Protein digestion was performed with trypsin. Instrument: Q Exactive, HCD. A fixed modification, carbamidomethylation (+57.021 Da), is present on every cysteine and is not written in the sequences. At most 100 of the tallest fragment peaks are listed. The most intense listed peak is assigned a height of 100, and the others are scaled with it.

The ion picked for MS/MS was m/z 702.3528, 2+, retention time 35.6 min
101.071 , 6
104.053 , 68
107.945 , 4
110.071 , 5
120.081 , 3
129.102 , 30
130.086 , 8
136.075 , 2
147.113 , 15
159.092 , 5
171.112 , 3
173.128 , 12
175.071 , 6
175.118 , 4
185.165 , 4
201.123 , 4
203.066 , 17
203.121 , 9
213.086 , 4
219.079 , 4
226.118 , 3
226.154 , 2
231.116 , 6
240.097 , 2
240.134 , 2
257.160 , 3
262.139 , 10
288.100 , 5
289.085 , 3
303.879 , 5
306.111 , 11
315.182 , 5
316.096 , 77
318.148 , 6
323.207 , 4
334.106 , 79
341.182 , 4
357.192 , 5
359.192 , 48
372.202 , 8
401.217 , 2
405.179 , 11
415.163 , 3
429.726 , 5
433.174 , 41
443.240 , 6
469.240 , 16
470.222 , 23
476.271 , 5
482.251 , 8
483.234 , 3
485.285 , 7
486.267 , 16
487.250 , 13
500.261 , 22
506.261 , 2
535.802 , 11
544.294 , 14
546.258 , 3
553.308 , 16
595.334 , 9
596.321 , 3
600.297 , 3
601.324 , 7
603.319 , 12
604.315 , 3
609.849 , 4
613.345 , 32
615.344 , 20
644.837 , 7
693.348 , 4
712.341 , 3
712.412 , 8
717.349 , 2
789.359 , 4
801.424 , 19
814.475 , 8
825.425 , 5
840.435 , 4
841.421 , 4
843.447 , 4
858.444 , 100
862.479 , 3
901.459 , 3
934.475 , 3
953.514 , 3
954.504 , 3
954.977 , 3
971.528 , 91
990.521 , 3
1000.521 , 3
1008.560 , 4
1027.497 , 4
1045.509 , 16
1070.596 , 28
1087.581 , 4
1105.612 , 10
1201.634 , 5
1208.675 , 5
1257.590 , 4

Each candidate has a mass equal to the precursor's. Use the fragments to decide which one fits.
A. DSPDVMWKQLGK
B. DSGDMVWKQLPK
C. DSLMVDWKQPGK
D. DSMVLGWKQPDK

DSMVLGWKQPDK, labeled D. Count the b and y ions that match: 6 for A, 6 for B, 9 for C and 23 for D.

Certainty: 0.99
Annotation:
147.11,y1 +K
262.14,y2 +D
359.19,y3 +P
487.25,y4 +Q
615.34,y5 +K
801.42,y6 +W
401.22,y6 2+
858.44,y7 +G
429.73,y7 2+
971.53,y8 +L
486.27,y8 2+
1070.60,y9 +V
535.80,y9 2+
1201.63,y10 +M
601.32,y10 2+
644.84,y11 2+ +S
203.07,b2 +DS
334.11,b3 +M
433.17,b4 +V
546.26,b5 +L
789.36,b7 +GW
1045.51,b9 +KQ
1257.59,b11 +PD
129.10,y1-H2O
130.09,y1-NH3
341.18,y3-H2O
469.24,y4-H2O
470.22,y4-NH3
840.44,y7-H2O
841.42,y7-NH3
953.51,y8-H2O
954.50,y8-NH3
316.10,b3-H2O
415.16,b4-H2O
1027.50,b9-H2O
175.07,a2
306.11,a3
405.18,a4
693.35,parent-H2O 2+
171.11,internal LG
203.12,internal MV-CO
213.09,internal PD
219.08,internal SM
226.12,internal QP
231.12,internal MV
257.16,internal KQ
315.18,internal WK
318.15,internal SMV
357.19,internal LGW
372.20,internal GWK
443.24,internal WKQ
485.29,internal LGWK
500.26,internal GWKQ
101.07,immonium Q
104.05,immonium M
159.09,immonium W